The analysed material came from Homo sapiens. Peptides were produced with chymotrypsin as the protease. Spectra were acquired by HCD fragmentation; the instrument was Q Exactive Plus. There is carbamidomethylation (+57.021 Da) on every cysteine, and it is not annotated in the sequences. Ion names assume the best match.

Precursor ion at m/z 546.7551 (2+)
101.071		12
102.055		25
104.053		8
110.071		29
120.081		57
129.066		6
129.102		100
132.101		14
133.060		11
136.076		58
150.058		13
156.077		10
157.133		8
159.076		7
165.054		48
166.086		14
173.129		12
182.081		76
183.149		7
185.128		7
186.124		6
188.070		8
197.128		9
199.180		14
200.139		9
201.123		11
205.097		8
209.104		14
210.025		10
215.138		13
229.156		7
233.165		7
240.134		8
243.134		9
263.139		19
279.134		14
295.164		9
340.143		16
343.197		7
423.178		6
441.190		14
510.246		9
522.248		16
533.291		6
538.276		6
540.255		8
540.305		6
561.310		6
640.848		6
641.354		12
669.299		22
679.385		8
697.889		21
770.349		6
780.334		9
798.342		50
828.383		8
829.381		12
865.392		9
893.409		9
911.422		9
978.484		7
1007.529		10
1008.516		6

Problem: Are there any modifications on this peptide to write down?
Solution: No modifications to list.

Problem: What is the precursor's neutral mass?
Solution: 1091.496 Da = 2 × (m/z − 1.00728).

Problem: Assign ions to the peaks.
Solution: 182.081 [y1]; 295.164 [y2]; 209.104 [b2]; 340.143 [b3]; 441.190 [b4]; 540.255 [b5]; 669.299 [b6]; 798.342 [b7]; 911.422 [b8]; 423.178 [b4-H2O]; 522.248 [b5-H2O]; 780.334 [b7-H2O]; 893.409 [b8-H2O]; 770.349 [a7]; 102.055 [imm E]; 104.053 [imm M]; 110.071 [imm H]; 136.076 [imm Y]

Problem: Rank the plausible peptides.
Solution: AHMTVEEIY - 99%

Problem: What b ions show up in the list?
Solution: b2, b3, b4, b5, b6, b7 and b8.

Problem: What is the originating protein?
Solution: Flotillin-1 (FLOT1, O75955), residues 113 to 121.

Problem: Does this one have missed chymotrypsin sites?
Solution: Zero missed sites.